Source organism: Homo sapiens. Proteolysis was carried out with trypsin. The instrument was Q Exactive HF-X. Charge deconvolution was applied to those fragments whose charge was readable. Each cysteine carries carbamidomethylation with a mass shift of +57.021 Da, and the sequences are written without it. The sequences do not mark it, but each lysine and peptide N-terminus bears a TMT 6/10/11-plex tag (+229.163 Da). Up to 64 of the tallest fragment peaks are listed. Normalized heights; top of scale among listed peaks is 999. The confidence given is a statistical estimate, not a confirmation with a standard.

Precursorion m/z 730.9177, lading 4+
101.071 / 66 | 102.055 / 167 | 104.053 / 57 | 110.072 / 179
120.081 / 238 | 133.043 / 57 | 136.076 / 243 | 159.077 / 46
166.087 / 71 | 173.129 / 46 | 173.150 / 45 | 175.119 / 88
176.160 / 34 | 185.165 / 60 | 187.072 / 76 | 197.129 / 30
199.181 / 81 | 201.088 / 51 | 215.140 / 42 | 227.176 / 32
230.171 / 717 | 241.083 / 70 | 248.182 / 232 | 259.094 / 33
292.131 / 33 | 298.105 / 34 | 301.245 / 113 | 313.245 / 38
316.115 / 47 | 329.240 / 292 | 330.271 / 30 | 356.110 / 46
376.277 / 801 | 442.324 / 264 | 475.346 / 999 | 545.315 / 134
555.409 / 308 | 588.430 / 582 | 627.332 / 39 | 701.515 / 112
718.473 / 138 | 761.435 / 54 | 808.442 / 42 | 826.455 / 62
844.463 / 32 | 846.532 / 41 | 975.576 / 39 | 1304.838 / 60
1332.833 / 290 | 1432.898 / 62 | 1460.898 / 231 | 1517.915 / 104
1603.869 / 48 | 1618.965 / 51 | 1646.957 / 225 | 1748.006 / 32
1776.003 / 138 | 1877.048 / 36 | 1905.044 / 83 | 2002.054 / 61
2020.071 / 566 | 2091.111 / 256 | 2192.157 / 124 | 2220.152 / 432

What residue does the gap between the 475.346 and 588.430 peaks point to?
Spacing 113.084 -> leucine or isoleucine (L/I), residue mass 113.084.

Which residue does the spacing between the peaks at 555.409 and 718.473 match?
The match is tyrosine (Y): gap 163.064, residue mass 163.063.

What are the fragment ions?
mz,ion
376.277,y1 +K
475.346,y2 +V
588.430,y3 +I
701.515,y4 +I
329.240,b1 +V
442.324,b2 +I
555.409,b3 +I
718.473,b4 +Y
846.532,b5 +Q
975.576,b6 +E
1332.833,b7 +K
1460.898,b8 +Q
1517.915,b9 +G
1646.957,b10 +E
1776.003,b11 +E
1905.044,b12 +E
2020.071,b13 +D
2091.111,b14 +A
2220.152,b15 +E
2002.054,b13-H2O
301.245,a1
1304.838,a7
1432.898,a8
1618.965,a10
1748.006,a11
1877.048,a12
2192.157,a15
159.077,internal-GE-CO
187.072,internal-GE
199.181,internal-II-CO
201.088,internal-AE
227.176,internal-II
241.083,internal-EE-H2O
259.094,internal-EE
292.131,internal-YQ
298.105,internal-GEE-H2O
316.115,internal-GEE
101.071,immonium Q
102.055,immonium E
136.076,immonium Y
230.171,tag ion

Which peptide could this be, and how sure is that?
- VIIYQEKQGEEEDAEIIVK	high